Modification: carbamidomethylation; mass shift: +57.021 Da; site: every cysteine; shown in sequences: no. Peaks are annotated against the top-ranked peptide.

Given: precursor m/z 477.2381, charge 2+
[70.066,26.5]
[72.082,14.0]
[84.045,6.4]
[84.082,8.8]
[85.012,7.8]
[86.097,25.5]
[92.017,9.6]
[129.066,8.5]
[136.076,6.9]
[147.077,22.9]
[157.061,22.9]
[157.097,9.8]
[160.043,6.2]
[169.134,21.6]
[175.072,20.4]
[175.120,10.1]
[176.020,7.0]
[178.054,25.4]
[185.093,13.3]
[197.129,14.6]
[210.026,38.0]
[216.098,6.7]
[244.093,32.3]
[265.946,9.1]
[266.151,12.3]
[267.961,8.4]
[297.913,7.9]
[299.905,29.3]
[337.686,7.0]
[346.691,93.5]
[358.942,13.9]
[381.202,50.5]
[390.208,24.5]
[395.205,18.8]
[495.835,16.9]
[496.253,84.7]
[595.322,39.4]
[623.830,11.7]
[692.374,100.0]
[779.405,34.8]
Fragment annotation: 175.120 = y1 +R, 395.205 = y3 +GY, 496.253 = y4 +T, 595.322 = y5 +V, 692.374 = y6 +P, 346.691 = y6 2+, 779.405 = y7 +S, 390.208 = y7 2+, 175.072 = b2 +SS, 337.686 = y6-H2O 2+, 381.202 = y7-H2O 2+, 157.061 = b2-H2O, 244.093 = b3-H2O, 147.077 = a2, 157.097 = int. SP-CO, 169.134 = int. PV-CO, 185.093 = int. SP, 197.129 = int. PV, 70.066 = imm P, 72.082 = imm V, 136.076 = imm Y
Proposed sequence: SSSPVTGYR
Chance of being right: 99%
Runners-up: none
Modifications: none | Bonds covered: 6 of 8 | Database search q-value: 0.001 | From protein: Fibronectin (FN1, P02751) | Observed mass: 952.462 Da | Specificity: one end was not made by the enzyme

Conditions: The sample was taken from Homo sapiens. Digestion: trypsin. How were the ions fragmented? By HCD.